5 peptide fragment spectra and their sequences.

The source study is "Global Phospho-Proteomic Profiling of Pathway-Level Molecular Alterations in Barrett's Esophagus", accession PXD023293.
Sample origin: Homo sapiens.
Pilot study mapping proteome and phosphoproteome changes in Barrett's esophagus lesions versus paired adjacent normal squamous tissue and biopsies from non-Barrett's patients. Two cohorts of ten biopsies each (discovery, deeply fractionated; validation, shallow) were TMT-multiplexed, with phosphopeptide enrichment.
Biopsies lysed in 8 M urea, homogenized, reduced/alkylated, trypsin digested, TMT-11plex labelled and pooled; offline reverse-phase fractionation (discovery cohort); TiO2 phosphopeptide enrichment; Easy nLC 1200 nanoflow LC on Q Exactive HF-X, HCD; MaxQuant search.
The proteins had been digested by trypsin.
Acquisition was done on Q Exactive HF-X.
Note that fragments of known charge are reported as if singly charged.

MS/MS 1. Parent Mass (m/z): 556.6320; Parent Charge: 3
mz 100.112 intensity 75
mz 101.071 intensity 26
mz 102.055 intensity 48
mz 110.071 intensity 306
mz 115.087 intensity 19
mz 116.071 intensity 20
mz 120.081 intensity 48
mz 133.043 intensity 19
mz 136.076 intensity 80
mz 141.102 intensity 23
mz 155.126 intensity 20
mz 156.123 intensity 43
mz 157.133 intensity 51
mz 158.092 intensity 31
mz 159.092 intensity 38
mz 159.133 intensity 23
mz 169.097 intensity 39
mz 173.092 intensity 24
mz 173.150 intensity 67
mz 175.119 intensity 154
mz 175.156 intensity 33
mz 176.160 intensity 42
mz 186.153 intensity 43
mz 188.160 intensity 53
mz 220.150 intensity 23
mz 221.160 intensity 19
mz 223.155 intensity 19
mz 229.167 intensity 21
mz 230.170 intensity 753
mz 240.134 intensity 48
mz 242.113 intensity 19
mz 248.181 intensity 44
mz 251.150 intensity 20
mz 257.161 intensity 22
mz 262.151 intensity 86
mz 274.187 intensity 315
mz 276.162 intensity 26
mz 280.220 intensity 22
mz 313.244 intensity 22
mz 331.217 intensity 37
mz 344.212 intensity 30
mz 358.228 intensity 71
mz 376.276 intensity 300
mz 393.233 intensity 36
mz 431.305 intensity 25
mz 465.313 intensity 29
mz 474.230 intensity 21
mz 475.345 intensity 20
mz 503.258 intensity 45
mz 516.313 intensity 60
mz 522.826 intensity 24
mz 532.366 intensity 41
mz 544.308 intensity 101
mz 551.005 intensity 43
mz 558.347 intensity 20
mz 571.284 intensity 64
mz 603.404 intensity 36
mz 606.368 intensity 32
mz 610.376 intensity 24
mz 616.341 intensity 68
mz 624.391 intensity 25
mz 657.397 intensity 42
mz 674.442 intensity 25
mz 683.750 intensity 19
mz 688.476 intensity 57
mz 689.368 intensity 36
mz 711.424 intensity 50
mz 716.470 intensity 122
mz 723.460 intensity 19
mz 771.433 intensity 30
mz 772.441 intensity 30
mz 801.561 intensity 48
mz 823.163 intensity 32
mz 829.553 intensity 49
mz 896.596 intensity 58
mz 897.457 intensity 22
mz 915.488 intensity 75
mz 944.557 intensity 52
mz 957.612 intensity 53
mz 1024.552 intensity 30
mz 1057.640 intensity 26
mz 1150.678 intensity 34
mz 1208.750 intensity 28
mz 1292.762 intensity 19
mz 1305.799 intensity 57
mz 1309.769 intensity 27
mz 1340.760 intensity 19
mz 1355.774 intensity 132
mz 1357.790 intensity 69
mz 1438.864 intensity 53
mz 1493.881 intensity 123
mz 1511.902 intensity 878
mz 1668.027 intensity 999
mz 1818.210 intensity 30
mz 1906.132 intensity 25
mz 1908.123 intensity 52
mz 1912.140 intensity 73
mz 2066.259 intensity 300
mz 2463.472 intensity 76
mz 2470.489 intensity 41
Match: (+229.16)-QWLNSGHINDVR, 99%
Labelled peaks:
- 101.071: immonium Q
- 110.071: immonium H
- 158.092: y1-NH3
- 159.092: immonium W
- 175.119: y1
- 230.170: whole tag
- 257.161: y2-NH3
- 274.187: y2
- 358.228: b1
- 503.258: y4
- 516.313: a2
- 544.308: b2
- 616.341: y5
- 657.397: b3
- 771.433: b4
- 897.457: y8
- 915.488: b6

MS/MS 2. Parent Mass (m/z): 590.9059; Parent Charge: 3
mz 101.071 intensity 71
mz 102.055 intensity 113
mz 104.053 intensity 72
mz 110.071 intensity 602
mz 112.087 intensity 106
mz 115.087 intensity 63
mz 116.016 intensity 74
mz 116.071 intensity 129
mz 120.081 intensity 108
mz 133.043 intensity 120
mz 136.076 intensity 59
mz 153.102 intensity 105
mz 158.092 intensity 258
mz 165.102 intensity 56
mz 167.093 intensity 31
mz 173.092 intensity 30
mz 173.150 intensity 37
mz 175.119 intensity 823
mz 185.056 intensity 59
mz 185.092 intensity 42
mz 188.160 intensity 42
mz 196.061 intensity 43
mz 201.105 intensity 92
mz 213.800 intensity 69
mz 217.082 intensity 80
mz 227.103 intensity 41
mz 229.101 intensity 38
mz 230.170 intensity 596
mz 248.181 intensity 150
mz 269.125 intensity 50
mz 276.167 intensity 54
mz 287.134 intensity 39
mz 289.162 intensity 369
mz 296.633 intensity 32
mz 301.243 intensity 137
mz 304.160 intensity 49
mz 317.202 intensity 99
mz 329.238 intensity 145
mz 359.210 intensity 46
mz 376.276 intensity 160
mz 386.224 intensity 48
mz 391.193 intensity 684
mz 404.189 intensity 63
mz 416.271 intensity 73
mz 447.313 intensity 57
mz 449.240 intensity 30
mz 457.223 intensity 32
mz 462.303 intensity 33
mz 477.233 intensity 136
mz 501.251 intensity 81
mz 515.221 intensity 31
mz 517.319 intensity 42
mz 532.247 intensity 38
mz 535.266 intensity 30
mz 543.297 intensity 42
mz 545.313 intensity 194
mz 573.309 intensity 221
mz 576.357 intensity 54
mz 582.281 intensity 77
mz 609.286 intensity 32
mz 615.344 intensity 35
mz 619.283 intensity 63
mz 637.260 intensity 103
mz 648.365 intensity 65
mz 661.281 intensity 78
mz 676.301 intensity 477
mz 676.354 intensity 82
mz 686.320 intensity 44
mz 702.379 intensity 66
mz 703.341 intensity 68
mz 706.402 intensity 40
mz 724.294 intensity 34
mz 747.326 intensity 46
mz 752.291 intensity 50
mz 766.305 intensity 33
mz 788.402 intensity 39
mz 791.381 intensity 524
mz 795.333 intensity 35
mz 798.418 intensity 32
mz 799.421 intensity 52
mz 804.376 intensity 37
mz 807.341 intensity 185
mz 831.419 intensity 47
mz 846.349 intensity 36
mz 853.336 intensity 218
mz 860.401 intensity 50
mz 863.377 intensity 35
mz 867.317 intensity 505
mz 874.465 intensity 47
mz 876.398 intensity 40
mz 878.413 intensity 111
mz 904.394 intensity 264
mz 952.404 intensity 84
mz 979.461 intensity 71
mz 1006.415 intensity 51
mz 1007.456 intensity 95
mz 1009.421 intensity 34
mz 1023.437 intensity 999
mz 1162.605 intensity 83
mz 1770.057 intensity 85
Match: (+229.16)-SC(+57.02)DC(+57.02)DPMGSQDGGR, 99%
Labelled peaks:
- 101.071: immonium Q
- 104.053: immonium M
- 112.087: immonium R-NH3
- 133.043: immonium C(cam)
- 158.092: y1-NH3
- 175.119: y1
- 230.170: whole tag
- 289.162: y3
- 317.202: b1
- 404.189: y4
- 449.240: a2
- 477.233: b2
- 515.221: y5-NH3
- 532.247: y5
- 619.283: y6
- 676.301: y7
- 724.294: a4
- 752.291: b4
- 807.341: y8
- 867.317: b5
- 904.394: y9

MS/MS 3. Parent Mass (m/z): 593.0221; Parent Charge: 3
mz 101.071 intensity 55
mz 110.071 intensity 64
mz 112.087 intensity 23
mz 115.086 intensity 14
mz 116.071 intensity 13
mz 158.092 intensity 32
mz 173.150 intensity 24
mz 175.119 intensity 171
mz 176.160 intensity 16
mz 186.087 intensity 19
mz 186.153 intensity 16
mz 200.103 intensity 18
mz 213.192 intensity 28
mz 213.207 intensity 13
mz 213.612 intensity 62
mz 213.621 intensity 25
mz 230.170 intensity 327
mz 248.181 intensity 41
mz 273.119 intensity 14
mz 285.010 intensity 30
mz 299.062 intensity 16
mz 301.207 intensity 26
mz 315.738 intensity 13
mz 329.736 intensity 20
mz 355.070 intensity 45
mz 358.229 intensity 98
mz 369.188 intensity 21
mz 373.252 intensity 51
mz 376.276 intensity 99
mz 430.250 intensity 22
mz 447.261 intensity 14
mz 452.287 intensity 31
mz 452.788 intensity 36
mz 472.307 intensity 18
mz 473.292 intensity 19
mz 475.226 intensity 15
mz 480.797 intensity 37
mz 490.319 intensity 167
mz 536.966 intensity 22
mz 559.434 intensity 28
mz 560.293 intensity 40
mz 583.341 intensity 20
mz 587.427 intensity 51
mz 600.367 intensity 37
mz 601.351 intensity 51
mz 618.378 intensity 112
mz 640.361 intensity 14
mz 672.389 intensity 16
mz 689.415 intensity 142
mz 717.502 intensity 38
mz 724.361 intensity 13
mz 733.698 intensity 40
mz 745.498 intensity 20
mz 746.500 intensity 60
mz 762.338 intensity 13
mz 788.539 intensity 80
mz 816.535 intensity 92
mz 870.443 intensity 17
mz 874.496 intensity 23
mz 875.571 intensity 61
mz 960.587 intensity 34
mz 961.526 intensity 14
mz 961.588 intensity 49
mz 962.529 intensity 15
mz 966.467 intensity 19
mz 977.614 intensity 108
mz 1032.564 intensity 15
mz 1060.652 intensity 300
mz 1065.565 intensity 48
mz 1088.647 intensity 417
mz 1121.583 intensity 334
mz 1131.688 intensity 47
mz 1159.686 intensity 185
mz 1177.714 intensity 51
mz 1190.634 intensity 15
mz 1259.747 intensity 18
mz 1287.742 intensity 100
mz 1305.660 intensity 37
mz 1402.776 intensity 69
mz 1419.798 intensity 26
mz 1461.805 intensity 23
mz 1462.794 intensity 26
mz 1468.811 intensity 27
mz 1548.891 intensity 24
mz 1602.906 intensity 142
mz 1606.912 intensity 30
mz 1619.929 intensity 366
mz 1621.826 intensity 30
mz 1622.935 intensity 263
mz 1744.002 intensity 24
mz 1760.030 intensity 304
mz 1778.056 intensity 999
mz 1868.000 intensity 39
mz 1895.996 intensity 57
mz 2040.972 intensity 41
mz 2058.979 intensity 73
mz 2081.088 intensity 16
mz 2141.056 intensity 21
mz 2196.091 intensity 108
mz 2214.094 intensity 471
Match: (+229.16)-K(+229.16)ASASGQAQNK(+229.16), 99%
Labelled peaks:
- 101.071: immonium Q
- 230.170: whole tag
- 273.119: int. SGQ
- 329.736: b2++
- 373.252: b3++
- 376.276: y1
- 452.287: b5++
- 472.307: y2-H2O
- 473.292: y2-NH3
- 480.797: b6++
- 490.319: y2
- 559.434: a1
- 587.427: b1
- 600.367: y3-H2O
- 601.351: y3-NH3
- 618.378: y3
- 672.389: y4-NH3
- 689.415: y4
- 717.502: a3
- 745.498: b3
- 788.539: a4
- 816.535: b4
- 874.496: y6
- 960.587: b6
- 961.526: y7
- 962.529: y7 isotope
- 1032.564: y8
- 1060.652: a7
- 1088.647: b7
- 1131.688: a8
- 1159.686: b8
- 1190.634: y10
- 1259.747: a9
- 1287.742: b9

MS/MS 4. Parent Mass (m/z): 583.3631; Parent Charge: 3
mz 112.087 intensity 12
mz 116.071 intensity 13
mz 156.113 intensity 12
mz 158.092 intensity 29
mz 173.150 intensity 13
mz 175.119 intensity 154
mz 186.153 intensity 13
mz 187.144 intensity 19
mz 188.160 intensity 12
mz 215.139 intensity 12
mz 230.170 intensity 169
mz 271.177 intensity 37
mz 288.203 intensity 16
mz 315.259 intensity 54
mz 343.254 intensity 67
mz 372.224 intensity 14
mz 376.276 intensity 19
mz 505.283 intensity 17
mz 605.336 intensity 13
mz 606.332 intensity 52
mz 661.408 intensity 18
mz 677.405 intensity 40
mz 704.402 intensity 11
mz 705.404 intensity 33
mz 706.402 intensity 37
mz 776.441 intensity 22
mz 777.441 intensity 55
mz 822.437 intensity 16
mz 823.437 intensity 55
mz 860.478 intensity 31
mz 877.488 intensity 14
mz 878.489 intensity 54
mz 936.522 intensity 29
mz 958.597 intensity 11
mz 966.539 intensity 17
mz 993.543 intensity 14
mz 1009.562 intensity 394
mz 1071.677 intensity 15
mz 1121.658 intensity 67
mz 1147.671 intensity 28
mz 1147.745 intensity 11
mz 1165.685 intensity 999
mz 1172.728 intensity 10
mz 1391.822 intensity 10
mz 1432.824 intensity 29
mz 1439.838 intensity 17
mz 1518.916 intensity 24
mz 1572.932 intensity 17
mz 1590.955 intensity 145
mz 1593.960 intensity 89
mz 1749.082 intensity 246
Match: (+229.16)-LEEK(+229.16)LTAEK(+229.16), 90%
Labelled peaks:
- 230.170: whole tag
- 315.259: a1
- 343.254: b1
- 376.276: y1
- 677.405: y4
- 958.597: b4
- 1071.677: b5
- 1147.745: y6
- 1172.728: b6

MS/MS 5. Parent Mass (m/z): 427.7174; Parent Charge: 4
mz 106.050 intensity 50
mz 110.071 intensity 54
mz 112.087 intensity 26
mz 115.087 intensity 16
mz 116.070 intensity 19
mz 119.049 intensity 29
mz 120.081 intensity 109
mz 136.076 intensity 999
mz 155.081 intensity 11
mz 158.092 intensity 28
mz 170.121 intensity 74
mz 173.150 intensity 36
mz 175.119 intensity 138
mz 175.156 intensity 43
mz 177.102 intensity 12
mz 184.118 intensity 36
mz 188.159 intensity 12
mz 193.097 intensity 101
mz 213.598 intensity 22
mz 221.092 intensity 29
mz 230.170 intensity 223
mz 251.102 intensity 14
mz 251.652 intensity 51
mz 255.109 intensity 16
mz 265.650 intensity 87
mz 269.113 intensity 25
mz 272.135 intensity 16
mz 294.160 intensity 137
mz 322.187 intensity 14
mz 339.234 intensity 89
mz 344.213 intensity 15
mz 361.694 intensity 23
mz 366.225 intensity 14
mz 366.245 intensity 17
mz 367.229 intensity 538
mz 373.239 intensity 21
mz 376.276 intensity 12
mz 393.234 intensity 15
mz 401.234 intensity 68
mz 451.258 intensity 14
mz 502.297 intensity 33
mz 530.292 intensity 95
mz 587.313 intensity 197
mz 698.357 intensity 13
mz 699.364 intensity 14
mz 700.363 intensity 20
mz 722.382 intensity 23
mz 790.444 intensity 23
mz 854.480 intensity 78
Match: (+229.16)-NGNQDEVLSEAFR, 90%
Labelled peaks:
- 112.087: immonium R-NH3
- 120.081: immonium F
- 158.092: y1-NH3
- 175.119: y1
- 230.170: whole tag
- 322.187: y2
- 344.213: b1
- 361.694: y6++
- 373.239: a2
- 401.234: b2
- 722.382: y6